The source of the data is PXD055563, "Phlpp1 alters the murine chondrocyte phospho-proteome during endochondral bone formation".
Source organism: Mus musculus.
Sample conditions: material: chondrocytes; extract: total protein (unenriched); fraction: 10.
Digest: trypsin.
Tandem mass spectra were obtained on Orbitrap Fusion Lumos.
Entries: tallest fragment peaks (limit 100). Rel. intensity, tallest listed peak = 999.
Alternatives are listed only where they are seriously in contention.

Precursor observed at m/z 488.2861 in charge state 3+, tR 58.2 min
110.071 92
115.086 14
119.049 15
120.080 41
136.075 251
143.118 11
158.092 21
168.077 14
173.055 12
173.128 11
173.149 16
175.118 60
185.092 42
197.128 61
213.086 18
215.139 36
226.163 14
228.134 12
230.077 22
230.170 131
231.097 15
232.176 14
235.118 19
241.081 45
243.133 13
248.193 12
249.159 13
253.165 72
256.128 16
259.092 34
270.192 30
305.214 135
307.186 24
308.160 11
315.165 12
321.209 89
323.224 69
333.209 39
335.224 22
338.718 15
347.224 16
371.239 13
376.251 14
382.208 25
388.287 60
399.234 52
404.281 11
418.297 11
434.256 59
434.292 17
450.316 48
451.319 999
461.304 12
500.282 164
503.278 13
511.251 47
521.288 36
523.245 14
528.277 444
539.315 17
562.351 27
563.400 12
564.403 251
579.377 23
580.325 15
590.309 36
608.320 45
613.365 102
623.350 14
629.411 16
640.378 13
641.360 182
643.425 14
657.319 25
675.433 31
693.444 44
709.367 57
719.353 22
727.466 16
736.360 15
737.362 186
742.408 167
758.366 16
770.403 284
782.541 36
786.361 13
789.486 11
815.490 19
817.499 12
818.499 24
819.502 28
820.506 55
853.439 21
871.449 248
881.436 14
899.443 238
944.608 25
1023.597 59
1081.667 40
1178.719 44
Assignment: LREEIEELK(tmtpro) (0.99)
Mods: a TMTpro tag on K9
Molecular formula: C58[13C]7H112N14[15N]2O21
Calculated monoisotopic mass: 1461.8363 Da
Explained intensity: 61%
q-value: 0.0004
Source protein: General vesicular transport factor p115 (Uso1, Q9Z1Z0)
Protein positions: 735-743
Protein's organism: Mus musculus
Peak identities: y1 at 451.319; y1²⁺ at 226.163; y2 at 564.403; y3 at 693.444; y3²⁺ at 347.224; b2 at 270.192; b3 at 399.234; b4 at 528.277; b5 at 641.360; b6 at 770.403; b7 at 899.443; y1-NH3 at 434.292; y3-H2O at 675.433; b2-NH3 at 253.165; b3-NH3 at 382.208; b4-NH3 at 511.251; b4-NH3²⁺ at 256.128; b5-H2O at 623.350; b7-H2O at 881.436; a3 at 371.239; a4 at 500.282; a5 at 613.365; a6 at 742.408; a7 at 871.449; internal-EI-CO at 215.139; internal-EE-CO at 231.097; internal-EE-H2O at 241.081; internal-EI at 243.133; internal-EE at 259.092; whole tag at 305.214